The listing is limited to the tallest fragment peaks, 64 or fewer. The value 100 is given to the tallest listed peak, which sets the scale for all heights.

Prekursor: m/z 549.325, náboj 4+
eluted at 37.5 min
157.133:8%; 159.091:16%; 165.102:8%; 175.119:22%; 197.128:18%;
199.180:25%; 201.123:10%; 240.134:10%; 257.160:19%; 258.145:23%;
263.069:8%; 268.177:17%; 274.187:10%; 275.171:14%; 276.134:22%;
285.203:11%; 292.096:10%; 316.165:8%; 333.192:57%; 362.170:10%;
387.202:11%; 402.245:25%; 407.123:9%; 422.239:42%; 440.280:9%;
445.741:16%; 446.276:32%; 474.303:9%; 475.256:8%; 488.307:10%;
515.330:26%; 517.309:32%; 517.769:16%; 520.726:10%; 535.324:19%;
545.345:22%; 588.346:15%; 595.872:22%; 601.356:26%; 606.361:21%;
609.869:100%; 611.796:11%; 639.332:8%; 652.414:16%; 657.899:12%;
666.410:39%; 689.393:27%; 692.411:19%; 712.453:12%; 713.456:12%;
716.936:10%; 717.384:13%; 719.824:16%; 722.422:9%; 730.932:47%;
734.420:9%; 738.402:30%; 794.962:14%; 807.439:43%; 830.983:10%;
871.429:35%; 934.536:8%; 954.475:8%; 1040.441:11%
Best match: KRPLIDRLPELEQAIFQK (prob. 0.99)
PTMs: none
Monoisotopic mass: 2193.2634 Da
Backbone bonds with an ion: 11 of 17
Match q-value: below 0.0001
Neutral mass: 2193.271 Da
Peak identities:
- b10^2+, 609.869
- b12^2+, 730.932
- y3, 422.239
- b11^2+, 666.410
- y4-H2O, 517.309
- y17^3+, 689.393
- b10-NH3^2+, 601.356
- y2-NH3, 258.145
- b9^2+, 545.345
- y5, 606.361
- y4, 535.324
- y2-H2O, 257.160
- b2-NH3, 268.177
- b13^2+, 794.962
- y2, 275.171
- b11-NH3^2+, 657.899
- b2, 285.203
- b8-NH3^2+, 488.307
- b12-NH3^2+, 722.422
- b7^2+, 440.280
- y6, 734.420

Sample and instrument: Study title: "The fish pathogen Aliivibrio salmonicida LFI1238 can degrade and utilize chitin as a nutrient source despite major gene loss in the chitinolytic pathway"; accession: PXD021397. This one is from Aliivibrio salmonicida LFI1238. Digestion was done with trypsin. Instrument used: Q Exactive. Fragmentation used: HCD.